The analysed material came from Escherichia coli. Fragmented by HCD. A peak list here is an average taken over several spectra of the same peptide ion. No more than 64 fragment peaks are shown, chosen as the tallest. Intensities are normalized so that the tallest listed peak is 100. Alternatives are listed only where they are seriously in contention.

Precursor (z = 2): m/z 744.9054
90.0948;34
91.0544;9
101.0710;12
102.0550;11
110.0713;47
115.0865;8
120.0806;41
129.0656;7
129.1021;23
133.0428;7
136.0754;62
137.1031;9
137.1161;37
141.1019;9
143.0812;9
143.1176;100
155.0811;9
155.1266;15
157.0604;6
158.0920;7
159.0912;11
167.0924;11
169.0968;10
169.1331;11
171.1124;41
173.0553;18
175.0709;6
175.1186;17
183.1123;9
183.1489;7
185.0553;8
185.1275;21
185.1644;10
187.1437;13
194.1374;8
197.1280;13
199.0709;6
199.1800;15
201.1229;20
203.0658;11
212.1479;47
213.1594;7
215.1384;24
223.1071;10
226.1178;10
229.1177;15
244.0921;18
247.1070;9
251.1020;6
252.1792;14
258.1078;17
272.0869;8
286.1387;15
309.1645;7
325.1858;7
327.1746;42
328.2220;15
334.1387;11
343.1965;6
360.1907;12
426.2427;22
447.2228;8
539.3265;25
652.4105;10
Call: GLDSSYTLILVDGK(+8)
How sure: 99%
Modified residues: a heavy SILAC label on K14 | Elemental formula: C60[13C]6H109N13[15N]2O23 | Monoisotopic mass: 1487.7963 Da | Explained intensity: 41% | Cleavages seen: 8 of 13 | Organism: Escherichia coli
Ion assignments:
Imm-Y	136.08
y1-18	137.12
a2	143.12
y1	155.13
b2	171.11
y2-18	194.14
y2	212.15
b3	286.14
y3-18	309.16
y3	327.17
TLI internal	328.22
y4	426.24
y5	539.33
y6	652.41